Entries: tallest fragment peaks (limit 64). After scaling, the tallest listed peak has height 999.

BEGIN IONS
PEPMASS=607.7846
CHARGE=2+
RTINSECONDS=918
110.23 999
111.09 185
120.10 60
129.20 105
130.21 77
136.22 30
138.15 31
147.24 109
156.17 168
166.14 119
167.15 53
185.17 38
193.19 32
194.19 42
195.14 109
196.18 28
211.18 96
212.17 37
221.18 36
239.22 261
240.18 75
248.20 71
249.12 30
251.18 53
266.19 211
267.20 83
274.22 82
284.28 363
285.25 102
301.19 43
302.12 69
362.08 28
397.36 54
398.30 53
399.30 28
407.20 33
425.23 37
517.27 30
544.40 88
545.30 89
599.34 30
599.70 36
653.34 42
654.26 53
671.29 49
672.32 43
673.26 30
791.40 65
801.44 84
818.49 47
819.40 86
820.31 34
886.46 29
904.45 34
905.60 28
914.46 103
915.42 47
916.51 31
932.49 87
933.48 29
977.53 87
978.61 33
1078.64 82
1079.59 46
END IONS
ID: HTADMDFLHK (0.99)
Modified residues: none
Formula: C53H79N15O16S
Monoisotopic mass: 1213.5550 Da
Intensity explained: 28%
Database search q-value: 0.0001
Source protein: Hexamerin 70c (Hex70c, A0A8U1C2Y4)
Residues: 26-35
Order taken from the database: H1-T2, A3-D4, M5-D6
Fragment matches: 120.10: imm(F), 129.20: y1-H2O, 147.24: y1, 211.18: a2, 221.18: b2-H2O, 239.22: b2, 266.19: y2-H2O, 284.28: y2, 407.20: b4-H2O, 425.23: b4, 544.40: y4, 653.34: b6-H2O, 671.29: b6, 818.49: b7

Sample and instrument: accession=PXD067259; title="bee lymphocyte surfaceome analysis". Organism(s): Apis mellifera. The peptides come from proteins digested with trypsin. The peptide ions were fragmented by HCD; the mass spectrometer was Orbitrap Exploris 240. Fragments were measured at unit resolution, so match them within 0.5 m/z.